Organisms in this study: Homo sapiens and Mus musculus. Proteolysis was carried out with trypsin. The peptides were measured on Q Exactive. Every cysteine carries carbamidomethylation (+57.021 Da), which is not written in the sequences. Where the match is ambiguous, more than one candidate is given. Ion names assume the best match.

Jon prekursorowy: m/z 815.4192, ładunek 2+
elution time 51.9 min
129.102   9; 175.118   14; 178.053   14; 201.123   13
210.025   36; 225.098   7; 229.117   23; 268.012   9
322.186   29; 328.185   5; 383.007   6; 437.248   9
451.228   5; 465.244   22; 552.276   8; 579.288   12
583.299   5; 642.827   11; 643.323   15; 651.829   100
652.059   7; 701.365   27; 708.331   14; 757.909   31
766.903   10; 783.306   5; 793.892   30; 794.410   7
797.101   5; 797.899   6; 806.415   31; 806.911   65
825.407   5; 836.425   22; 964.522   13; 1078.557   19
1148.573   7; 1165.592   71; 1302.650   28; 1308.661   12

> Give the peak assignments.
651.829,y10++
1165.592,y9
806.911,precursor-NH3++
757.909,y12++
806.415,precursor-H2O++
322.186,y2
1302.650,y10
701.365,y11++
229.117,b2
836.425,y6
465.244,b4
1078.557,y8
643.323,y10-H2O++ isotope
708.331,y5
175.118,y1
201.123,a2
964.522,y7
579.288,y4
1308.661,b11
642.827,y10-H2O++
437.248,a4
552.276,b5
1148.573,y9-NH3
794.410,b7
225.098,int(HS)
451.228,y3
583.299,y9++
328.185,b3

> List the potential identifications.
DLVHSNKKEQEFR
Probability: 99%
Close rivals: nothing close

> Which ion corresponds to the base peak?
Ion y10++ is the peak at m/z 651.829: the last 10 residues (HSNKKEQEFR), charge 2+.

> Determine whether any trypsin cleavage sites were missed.
2; cleavage was missed after K7 and K8.

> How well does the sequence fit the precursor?
The calculated value is m/z 815.4208, and the resulting error is -2.0 ppm.